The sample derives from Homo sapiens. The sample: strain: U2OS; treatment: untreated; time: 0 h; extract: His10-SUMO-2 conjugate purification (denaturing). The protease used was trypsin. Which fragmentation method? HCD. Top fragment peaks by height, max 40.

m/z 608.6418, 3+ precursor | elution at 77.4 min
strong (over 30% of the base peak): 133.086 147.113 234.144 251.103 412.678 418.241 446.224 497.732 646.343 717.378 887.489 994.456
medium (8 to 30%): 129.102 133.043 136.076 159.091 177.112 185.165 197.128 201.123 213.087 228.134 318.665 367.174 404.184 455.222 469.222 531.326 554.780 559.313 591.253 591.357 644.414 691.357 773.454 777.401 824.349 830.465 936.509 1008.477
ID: HFHLEC[Carbamidomethyl]LGLASLPDSK
ID confidence: near certain, 99%
PTMs: carbamidomethylation on C6 | Elemental formula: C81H126N22O24S | Monoisotopic mass: 1822.9036 Da | Precursor mass error: -0.0 ppm | Measured neutral mass: 1822.904 Da
Explained peaks: [(129.10, "y1-H2O"), (133.04, "imm C(cam)"), (147.11, "y1"), (201.12, "int(SL)"), (213.09, "int(PD)"), (234.14, "y2"), (404.18, "b3-H2O"), (412.68, "b6^2+"), (446.22, "y4"), (469.22, "b7^2+"), (497.73, "b8^2+"), (559.31, "y5"), (646.34, "y6"), (717.38, "y7"), (824.35, "b6"), (830.47, "y8"), (887.49, "y9"), (994.46, "b8")]